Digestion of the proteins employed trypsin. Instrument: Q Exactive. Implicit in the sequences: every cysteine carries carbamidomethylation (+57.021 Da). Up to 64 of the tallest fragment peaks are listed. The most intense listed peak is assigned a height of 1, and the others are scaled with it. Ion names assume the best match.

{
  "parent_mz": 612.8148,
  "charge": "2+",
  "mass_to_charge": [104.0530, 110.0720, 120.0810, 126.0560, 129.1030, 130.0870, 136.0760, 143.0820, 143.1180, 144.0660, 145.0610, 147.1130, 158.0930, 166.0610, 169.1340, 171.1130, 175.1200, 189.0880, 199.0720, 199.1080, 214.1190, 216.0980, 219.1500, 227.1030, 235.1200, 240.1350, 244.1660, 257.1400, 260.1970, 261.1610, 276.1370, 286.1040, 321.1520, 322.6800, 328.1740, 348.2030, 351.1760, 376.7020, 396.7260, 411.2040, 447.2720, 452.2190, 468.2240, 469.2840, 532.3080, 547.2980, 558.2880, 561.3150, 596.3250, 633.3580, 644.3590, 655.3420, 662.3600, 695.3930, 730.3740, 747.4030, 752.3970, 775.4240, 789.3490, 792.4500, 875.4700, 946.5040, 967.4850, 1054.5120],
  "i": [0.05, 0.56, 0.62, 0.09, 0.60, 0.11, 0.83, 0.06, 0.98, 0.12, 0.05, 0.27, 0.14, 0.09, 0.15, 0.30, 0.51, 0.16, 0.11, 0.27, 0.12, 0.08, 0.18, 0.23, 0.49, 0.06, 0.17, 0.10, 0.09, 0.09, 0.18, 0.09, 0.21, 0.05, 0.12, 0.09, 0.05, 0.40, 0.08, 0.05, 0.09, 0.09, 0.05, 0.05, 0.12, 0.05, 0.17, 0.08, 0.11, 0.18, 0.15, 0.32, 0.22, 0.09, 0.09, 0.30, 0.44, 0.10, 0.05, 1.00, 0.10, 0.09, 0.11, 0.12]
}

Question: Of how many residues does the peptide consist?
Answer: 12 residues in total.

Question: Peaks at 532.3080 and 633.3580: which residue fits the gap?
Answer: That is a gap of 101.0500, so it matches threonine (T) (residue mass 101.0477).

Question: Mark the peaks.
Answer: 147.1130 -> y1, 260.1970 -> y2, 532.3080 -> y5, 633.3580 -> y6, 747.4030 -> y7, 967.4850 -> y9, 1054.5120 -> y10, 171.1130 -> b2, 129.1030 -> y1-H2O, 130.0870 -> y1-NH3, 730.3740 -> y7-NH3, 240.1350 -> b3-H2O, 143.1180 -> a2, 136.0760 -> imm. Y

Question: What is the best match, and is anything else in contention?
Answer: GLSGYNTSNALK 0.99

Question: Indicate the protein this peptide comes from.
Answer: SGNH hydrolase-type esterase domain-containing protein (NCU00397, Q7RYR3), residues 46 to 57.

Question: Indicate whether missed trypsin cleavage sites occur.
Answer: Zero missed sites.

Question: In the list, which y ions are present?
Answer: y1, y2, y5, y6, y7, y9 and y10.